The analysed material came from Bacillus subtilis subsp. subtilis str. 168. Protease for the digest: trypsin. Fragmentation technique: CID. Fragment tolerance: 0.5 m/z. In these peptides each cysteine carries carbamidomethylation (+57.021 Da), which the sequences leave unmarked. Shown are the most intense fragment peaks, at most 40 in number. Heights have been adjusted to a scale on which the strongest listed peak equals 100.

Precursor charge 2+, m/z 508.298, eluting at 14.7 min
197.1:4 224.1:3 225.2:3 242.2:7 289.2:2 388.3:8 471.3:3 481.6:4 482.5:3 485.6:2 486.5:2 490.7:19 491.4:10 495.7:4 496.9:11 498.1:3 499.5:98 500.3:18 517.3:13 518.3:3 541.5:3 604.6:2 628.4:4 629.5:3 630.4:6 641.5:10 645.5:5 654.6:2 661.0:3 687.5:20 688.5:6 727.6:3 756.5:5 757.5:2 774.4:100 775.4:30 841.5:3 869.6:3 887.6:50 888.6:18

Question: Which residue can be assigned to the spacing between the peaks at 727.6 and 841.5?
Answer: The gap amounts to 113.9; the matching residue is asparagine (N) at residue mass 114.0.

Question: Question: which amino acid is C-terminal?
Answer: Residue: arginine (R).

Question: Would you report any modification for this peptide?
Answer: None to report.

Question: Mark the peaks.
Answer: 289.2 is y2 | 388.3 is y3 | 517.3 is y4 | 630.4 is y5 | 687.5 is y6 | 774.4 is y7 | 887.6 is y8 | 242.2 is b2 | 628.4 is b6 | 727.6 is b7 | 841.5 is b8 | 756.5 is y7-H2O | 869.6 is y8-H2O | 224.1 is b2-H2O | 499.5 is parent-H2O²⁺ | 518.3 is y4 isotope | 688.5 is y6 isotope | 775.4 is y7 isotope | 888.6 is y8 isotope

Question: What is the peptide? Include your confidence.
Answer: KLSGIEVNR - 99%